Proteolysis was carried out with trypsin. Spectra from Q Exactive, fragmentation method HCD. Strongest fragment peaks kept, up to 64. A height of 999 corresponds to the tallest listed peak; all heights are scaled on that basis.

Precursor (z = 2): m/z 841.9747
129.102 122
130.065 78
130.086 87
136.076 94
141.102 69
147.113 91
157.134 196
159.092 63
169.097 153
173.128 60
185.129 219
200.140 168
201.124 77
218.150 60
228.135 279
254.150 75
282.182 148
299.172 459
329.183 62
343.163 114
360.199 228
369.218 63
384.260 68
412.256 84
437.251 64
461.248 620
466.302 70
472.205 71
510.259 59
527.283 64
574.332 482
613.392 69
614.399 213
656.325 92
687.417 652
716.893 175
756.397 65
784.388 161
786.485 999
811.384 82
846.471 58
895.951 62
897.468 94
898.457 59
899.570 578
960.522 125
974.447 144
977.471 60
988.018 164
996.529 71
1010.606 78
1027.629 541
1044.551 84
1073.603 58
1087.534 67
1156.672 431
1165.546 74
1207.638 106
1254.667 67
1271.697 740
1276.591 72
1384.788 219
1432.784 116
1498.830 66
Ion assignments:
157.134	a2
185.129	b2
200.140	internal-LN-CO
228.135	internal-LN
299.172	b3
329.183	internal-ITGG
343.163	internal-NLD
360.199	y4
384.260	a4
412.256	b4
461.248	y5
472.205	internal-NLDE
510.259	b5-NH3
527.283	b5
574.332	y6
656.325	b6
687.417	y7
784.388	b7
786.485	y8
897.468	b8
899.570	y9
1010.606	y10-NH3
1027.629	y10
1156.672	y11
1254.667	y12-NH3
1271.697	y12
1384.788	y13
1498.830	y14
Candidate: ALNLDEQIVLITGGAR [99%]
Elemental formula: C73H127N21O24; Share of listed intensity explained: 71%; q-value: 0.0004; Residues whose order the peaks leave open: A1-L2, G13-R16